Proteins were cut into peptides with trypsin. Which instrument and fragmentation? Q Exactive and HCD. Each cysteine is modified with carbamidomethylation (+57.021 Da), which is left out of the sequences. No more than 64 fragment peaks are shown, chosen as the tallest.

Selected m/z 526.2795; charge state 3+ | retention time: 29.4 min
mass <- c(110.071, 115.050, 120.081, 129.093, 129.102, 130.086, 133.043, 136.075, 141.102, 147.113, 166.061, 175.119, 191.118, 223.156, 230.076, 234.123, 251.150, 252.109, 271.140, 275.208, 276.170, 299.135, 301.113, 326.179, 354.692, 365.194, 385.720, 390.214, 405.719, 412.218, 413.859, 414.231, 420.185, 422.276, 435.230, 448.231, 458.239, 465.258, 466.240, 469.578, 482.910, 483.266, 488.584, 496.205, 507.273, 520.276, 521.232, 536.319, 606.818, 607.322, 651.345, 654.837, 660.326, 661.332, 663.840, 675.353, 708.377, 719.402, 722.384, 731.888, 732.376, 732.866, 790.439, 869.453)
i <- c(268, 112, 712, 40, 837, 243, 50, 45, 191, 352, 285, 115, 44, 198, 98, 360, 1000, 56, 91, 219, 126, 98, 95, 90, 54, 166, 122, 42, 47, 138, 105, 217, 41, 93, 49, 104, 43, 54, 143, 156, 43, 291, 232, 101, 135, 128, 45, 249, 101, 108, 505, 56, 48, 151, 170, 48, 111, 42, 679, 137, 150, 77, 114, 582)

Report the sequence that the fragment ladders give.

The precursor's neutral mass is 1575.817 Da, given m/z 526.2795 and charge 3+.

The y series is read from the C-terminus and starts from water plus a proton (19.018):
y1 147.113: +128.095 = K
y2 275.208: +128.095 = K
y3 422.276: +147.068 = F
y4 536.319: +114.043 = N
y5 651.345: +115.026 = D
y6 722.384: +71.039 = A
y7 869.453: +147.069 = F
Going from the last y ion to the whole peptide (MH+): 707.37 = unidentified residues

Beginning at a proton (1.007), read the b ions from the N-terminus:
b2 251.150: +250.143 = a mass that would fit H + L/I
b3 365.194: +114.044 = N
b4 466.240: +101.046 = T
b 708.377: +242.137 = a mass that would fit E + L/I, or K + N

These steps get as far as [gap 250.143]NT[gap 242.137]FADNFKK, leaving the gaps open.

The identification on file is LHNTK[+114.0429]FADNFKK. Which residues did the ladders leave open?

Gap 250.143 -> LH (250.143)
Gap 242.137 -> K[+114.0429] (242.138)
Its calculated mass is 1575.816 Da, and the precursor gives 1575.817.

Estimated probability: 99%
Annotation: 110.071: immonium H, 120.081: immonium F, 129.102: y1-H2O+, 130.086: y1-NH3+, 147.113: y1+, 223.156: a2+, 230.076: int. DN, 251.150: b2+, 252.109: int. HN, 275.208: y2+, 276.170: int. FK, 301.113: int. ADN, 326.179: y5++, 354.692: b5++, 365.194: b3+, 390.214: int. K[+114.0429]F, 422.276: y3+, 435.230: y7++, 448.231: b4-H2O+, 458.239: int. NTK[+114.0429], 466.240: b4+, 488.584: y11+++, 520.276: prec-H2O+++, 536.319: y4+, 606.818: y9++, 607.322: y9++ iso1, 651.345: y5+, 654.837: y10-H2O++, 663.840: y10++, 708.377: b5+, 722.384: y6+, 732.376: y11++, 869.453: y7+